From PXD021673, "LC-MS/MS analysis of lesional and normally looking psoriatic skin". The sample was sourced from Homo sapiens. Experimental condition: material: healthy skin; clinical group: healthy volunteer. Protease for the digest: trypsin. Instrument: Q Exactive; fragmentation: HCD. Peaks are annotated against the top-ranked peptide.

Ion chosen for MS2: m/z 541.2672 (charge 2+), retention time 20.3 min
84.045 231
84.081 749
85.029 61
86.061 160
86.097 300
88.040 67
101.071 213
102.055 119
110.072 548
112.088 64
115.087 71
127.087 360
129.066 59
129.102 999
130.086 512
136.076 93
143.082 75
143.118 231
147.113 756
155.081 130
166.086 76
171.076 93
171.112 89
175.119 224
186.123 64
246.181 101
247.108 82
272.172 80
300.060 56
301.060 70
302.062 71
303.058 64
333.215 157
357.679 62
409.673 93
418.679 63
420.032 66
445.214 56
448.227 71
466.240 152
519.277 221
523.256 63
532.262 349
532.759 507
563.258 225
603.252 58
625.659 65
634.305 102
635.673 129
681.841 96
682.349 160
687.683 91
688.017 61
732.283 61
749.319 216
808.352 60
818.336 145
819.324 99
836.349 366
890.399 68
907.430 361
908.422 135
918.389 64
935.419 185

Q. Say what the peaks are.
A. 147.113 y1 +K; 246.181 y2 +V; 333.215 y3 +S; 519.277 y5 +GE; 634.305 y6 +N[Deamidated]; 448.227 b3 +QYR; 563.258 b4 +N[Deamidated]; 749.319 b6 +GE; 836.349 b7 +S; 418.679 b7++; 935.419 b8 +V; 129.102 y1-H2O; 130.086 y1-NH3; 603.252 b5-NH3; 818.336 b7-H2O; 819.324 b7-NH3; 409.673 b7-H2O++; 918.389 b8-NH3; 101.071 a1; 808.352 a7; 907.430 a8; 532.262 precursor-H2O++; 532.759 precursor-NH3++; 84.045 immonium E-H2O; 84.081 immonium K-NH3; 102.055 immonium E; 112.088 immonium R-NH3; 136.076 immonium Y

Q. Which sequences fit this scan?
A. {"QYRN[Deamidated]GESVK": "almost certain, 99%"}